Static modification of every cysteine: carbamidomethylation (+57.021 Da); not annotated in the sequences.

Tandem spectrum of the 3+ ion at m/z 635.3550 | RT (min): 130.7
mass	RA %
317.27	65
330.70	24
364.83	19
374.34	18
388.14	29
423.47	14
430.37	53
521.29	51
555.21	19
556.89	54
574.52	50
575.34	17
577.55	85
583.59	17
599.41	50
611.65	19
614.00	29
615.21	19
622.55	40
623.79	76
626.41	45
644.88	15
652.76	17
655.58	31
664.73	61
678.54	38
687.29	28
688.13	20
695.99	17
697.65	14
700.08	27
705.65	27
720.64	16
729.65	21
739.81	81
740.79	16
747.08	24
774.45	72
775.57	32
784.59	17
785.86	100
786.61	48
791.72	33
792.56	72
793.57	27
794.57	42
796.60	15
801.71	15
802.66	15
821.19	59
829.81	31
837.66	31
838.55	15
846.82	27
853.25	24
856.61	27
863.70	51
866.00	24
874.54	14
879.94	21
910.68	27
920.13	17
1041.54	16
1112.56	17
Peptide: KVDALVIGGGMANTFIAAR
Match probability: 0.99
Precursor mass error: +4.3 ppm
Intensity explained: 38%
Bond coverage: 10 of 18
Protein match: Phosphoglycerate kinase (pgk, B5ZPA0)
Residues: 213-231
Observed mass: 1903.043 Da
Residues the ladder does not order: K1-V6, A17-R19
Ions assigned:
| m/z | ion |
|---|---|
| 317.27 | y3 |
| 430.37 | y4 |
| 521.29 | b11^2 |
| 555.21 | y11^2 |
| 556.89 | b12^2 |
| 577.55 | y5 |
| 583.59 | y12^2 |
| 614.00 | b13^2 |
| 626.41 | b6 |
| 664.73 | b14^2 |
| 678.54 | y6 |
| 792.56 | y7 |
| 793.57 | y7 13C |
| 794.57 | b16^2 |
| 796.60 | b8 |
| 856.61 | b18-H2O^2 |
| 863.70 | y8 |
| 910.68 | b10 |
| 1041.54 | b11 |
| 1112.56 | b12 |

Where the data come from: Sample details: material: root nodule bacteroids. Protein cleavage by trypsin. Tandem mass spectra were obtained on LTQ Orbitrap by means of CID fragmentation. Fragment tolerance: 0.5 m/z.